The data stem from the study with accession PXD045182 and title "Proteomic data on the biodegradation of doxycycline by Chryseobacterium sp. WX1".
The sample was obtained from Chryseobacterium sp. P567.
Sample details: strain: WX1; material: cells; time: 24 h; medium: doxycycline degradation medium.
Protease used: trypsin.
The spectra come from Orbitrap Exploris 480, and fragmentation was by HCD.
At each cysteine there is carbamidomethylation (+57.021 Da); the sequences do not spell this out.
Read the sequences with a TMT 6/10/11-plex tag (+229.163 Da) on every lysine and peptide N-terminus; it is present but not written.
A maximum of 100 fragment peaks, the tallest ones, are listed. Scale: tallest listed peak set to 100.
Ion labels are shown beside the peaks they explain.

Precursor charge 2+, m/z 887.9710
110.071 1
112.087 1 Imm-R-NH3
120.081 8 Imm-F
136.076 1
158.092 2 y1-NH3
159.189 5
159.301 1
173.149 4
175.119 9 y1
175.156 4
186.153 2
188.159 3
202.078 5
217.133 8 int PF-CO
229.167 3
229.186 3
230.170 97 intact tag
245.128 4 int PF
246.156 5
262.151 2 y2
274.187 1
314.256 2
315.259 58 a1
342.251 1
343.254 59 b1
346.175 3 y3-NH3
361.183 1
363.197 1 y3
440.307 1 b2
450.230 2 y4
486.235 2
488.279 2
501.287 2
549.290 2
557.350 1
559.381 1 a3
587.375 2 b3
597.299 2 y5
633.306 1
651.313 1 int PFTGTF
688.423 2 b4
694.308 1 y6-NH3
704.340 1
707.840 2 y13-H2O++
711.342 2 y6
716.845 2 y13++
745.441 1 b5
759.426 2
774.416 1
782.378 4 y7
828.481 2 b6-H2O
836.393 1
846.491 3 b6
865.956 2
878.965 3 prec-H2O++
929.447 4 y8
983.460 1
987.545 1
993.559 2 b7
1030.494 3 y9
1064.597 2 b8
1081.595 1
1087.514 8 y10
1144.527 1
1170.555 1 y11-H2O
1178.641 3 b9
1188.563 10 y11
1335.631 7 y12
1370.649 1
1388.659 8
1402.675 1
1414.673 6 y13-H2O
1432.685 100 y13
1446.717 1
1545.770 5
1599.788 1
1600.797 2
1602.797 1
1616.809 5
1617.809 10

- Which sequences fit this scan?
  IPFTGTFANFSTSR (prob. 99%)

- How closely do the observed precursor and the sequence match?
  Expected m/z 887.9699; deviation +1.2 ppm.

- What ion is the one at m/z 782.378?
  The signal at m/z 782.378 corresponds to y7, namely the last 7 residues (ANFSTSR), charge 1+.